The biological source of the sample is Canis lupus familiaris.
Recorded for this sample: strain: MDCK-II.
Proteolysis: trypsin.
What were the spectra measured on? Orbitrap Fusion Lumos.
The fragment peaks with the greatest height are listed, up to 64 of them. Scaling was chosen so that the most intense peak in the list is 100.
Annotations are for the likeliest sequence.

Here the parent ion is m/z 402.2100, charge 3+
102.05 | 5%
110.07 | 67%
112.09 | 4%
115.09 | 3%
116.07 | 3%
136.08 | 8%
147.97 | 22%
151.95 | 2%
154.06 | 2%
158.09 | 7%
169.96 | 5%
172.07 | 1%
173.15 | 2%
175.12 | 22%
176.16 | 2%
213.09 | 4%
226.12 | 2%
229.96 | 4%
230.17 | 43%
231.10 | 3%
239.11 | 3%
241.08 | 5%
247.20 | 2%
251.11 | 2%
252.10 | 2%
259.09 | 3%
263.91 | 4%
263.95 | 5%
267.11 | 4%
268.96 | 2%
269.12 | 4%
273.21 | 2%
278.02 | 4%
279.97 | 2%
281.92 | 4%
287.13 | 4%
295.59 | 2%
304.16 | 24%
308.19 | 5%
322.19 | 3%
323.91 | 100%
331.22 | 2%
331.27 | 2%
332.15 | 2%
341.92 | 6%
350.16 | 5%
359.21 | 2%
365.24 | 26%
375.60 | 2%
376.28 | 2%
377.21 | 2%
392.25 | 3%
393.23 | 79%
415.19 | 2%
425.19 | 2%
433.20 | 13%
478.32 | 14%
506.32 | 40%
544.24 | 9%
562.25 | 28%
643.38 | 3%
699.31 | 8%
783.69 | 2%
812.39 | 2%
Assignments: y1 +R at 175.12, y2 +E at 304.16, y3 +E at 433.20, y4 +E at 562.25, y5 +H at 699.31, y5 2+ at 350.16, y6 +L at 812.39, b1 +[+229.1629]-Y at 393.23, b2 +L at 506.32, b3 +H at 643.38, b3 2+ at 322.19, y1-NH3 at 158.09, y2-NH3 at 287.13, y3-H2O at 415.19, y4-H2O at 544.24, a1 at 365.24, a2 at 478.32, EE-CO internal at 231.10, HE-CO internal at 239.11, EE-H2O internal at 241.08, EE internal at 259.09, HE internal at 267.11, Imm-E at 102.05, Imm-H at 110.07, Imm-R-NH3 at 112.09, Imm-Y at 136.08, whole tag at 230.17
Sequence: [+229.1629]-YLHEEER - near certain
Mods: a TMT 6/10/11-plex tag on the N-terminus; Molecular formula: C50[13C]4H82N13[15N]O17; Intensity explained: 66%; Backbone bonds with an ion: 6 of 6; Precursor neutral mass: 1203.608 Da